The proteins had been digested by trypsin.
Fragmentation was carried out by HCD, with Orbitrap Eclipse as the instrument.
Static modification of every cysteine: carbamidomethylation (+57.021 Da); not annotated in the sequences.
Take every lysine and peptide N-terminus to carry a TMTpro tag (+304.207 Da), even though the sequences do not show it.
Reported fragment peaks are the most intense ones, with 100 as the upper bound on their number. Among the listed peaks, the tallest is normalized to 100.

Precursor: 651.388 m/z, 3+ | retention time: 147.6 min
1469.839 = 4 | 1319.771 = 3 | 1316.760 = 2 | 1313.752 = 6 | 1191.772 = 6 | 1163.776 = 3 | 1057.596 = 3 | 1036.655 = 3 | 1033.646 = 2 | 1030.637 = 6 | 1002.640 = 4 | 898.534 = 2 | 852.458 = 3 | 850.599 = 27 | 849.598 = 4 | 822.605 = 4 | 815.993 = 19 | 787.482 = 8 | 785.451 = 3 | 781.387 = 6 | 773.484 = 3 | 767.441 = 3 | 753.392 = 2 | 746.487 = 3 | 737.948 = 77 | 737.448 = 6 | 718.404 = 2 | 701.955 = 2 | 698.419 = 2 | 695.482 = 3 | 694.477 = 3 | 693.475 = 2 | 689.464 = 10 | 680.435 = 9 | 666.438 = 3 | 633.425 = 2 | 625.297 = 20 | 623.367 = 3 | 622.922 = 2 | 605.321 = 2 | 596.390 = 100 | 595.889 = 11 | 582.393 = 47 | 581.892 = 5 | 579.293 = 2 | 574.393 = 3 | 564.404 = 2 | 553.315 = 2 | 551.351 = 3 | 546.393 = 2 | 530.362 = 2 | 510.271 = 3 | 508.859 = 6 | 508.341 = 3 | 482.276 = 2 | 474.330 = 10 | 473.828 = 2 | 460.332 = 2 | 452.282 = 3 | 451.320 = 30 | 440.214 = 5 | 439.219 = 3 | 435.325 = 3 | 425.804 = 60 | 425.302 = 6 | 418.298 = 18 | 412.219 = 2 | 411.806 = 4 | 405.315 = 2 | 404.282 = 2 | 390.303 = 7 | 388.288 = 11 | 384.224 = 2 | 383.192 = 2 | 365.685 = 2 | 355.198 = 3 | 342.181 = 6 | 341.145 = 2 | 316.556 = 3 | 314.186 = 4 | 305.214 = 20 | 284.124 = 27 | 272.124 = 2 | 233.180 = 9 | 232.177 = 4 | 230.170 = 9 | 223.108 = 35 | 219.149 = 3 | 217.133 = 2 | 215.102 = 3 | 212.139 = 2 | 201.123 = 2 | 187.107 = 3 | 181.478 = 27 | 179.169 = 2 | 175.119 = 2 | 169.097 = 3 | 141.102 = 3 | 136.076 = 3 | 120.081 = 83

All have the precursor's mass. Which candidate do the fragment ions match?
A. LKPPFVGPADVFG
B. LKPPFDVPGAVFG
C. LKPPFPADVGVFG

LKPPFPADVGVFG, choice C.

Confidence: 0.99
Assignments: 596.39 is b_5++; 120.08 is immonium F; 737.95 is b_8++; 425.80 is b_2++; 223.11 is y_2; 850.60 is b_2; 284.12 is internal PAD; 625.30 is internal PPFPAD; 305.21 is cleaved tag; 815.99 is b_10++; 418.30 is b_1; 474.33 is b_3++; 680.44 is b_7++; 787.48 is b_9++; 390.30 is a_1; 1191.77 is b_5; 342.18 is internal PPF; 440.21 is internal PADVG; 822.61 is a_2; 141.10 is internal PA-CO; 187.11 is internal DV-CO; 169.10 is internal PA; 510.27 is internal PPFPA; 215.10 is internal DV; 1163.78 is a_5; 383.19 is internal PADV; 530.36 is internal KP; 272.12 is internal DVG